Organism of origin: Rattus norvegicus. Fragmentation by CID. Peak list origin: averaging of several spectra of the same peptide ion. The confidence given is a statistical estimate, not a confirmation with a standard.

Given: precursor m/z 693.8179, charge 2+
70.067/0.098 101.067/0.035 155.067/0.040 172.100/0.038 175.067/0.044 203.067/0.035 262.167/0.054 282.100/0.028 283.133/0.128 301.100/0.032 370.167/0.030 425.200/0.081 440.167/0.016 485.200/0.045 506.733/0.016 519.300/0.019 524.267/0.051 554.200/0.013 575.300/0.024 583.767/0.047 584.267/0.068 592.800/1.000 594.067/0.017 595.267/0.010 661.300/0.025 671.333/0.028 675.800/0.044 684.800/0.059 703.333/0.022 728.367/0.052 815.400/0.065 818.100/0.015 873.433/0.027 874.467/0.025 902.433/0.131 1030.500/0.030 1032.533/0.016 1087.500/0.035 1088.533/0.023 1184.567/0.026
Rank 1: DSPGQSSGFVYSR [confident]
Modifications: none
Formula: C59H87N17O22
Monoisotopic mass: 1385.6212 Da
Explained intensity: 76%
Backbone bonds with an ion: 9 of 12
Protein: Cystathionine gamma-lyase (Cth, P18757)
Order not shown by the fragments: D1-S2, Y11-R13
Ion assignments:
m/z 70.067: Imm-P
m/z 175.067: a2
m/z 203.067: b2
m/z 282.100: b3-H2O
m/z 370.167: int(SPGQ)
m/z 425.200: y3
m/z 485.200: b5
m/z 506.733: y9-H2O++
m/z 524.267: y4
m/z 554.200: b6-H2O
m/z 583.767: y11-H2O++
m/z 584.267: y11-NH3++
m/z 592.800: y11++
m/z 671.333: y5
m/z 684.800: precursor-H2O++
m/z 728.367: y6
m/z 815.400: y7
m/z 902.433: y8
m/z 1030.500: y9
m/z 1087.500: y10
m/z 1184.567: y11